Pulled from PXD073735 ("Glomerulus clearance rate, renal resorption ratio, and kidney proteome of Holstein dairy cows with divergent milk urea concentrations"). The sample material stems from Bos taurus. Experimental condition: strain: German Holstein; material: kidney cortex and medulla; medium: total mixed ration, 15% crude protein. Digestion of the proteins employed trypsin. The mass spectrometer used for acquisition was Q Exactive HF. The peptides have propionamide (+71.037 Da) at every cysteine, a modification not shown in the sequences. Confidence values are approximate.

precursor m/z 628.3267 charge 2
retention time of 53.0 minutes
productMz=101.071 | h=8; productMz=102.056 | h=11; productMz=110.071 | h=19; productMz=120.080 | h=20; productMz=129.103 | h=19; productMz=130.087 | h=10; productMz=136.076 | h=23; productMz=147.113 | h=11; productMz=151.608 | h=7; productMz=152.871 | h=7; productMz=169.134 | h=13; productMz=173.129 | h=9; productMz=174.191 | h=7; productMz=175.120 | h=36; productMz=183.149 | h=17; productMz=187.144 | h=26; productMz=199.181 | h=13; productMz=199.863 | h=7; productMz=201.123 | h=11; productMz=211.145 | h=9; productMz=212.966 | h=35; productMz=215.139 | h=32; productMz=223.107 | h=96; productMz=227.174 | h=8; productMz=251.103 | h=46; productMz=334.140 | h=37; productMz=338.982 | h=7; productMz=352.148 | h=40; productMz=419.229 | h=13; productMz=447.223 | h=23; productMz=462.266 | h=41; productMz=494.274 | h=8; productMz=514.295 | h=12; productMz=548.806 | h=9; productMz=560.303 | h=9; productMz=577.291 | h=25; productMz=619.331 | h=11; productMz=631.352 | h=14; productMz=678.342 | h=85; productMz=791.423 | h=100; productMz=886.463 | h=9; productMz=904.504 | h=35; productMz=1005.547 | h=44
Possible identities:
1. SYTLLTDSSIR, 0.99
Chemical formula: C54H90N14O20 | Matched intensity: 74% | Source protein: Xaa-Pro aminopeptidase 2 (XPNPEP2, E1B735) | Position in protein: 263-273
Assignments: 136.076 Y immonium | 173.129 internal-SI-CO | 175.120 y1 | 187.144 internal-TL-CO | 199.181 internal-LL-CO | 201.123 internal-SI | 215.139 internal-TL | 223.107 a2 | 227.174 internal-LL | 251.103 b2 | 334.140 b3-H2O | 352.148 b3 | 447.223 b4-H2O | 462.266 y4 | 494.274 y9-H2O++ | 560.303 b5-H2O | 577.291 y5 | 619.331 prec-H2O++ | 678.342 y6 | 791.423 y7 | 904.504 y8 | 1005.547 y9